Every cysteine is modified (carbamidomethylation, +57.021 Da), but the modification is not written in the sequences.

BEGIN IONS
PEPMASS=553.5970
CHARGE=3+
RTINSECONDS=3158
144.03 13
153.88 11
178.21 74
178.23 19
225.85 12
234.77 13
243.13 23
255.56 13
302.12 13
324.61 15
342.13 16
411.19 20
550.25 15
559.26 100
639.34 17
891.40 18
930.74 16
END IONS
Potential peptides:
  EGLELPEDEEEK[+114.0429]K 0.65
  EGLELPEDEEEKK[+114.0429] 0.25
Precursor neutral mass: 1657.769 Da
Ion assignments under the best match: 891.40 is y6 | 559.26 is y8++ | 639.34 is b6 | 550.25 is y8-H2O++ | 411.19 is b4-H2O | 243.13 is int(LE) | 342.13 is int(PED)

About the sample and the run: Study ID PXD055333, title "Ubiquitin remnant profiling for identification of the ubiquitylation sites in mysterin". Source organism: Homo sapiens. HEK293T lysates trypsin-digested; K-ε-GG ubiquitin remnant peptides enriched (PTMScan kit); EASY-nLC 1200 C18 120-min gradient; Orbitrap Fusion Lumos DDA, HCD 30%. Sample details: strain: HEK293T; material: cells; extract: K-ε-GG ubiquitin remnant peptide enrichment. Digestion of the proteins employed trypsin. Spectra were recorded on Orbitrap Fusion Lumos using HCD fragmentation.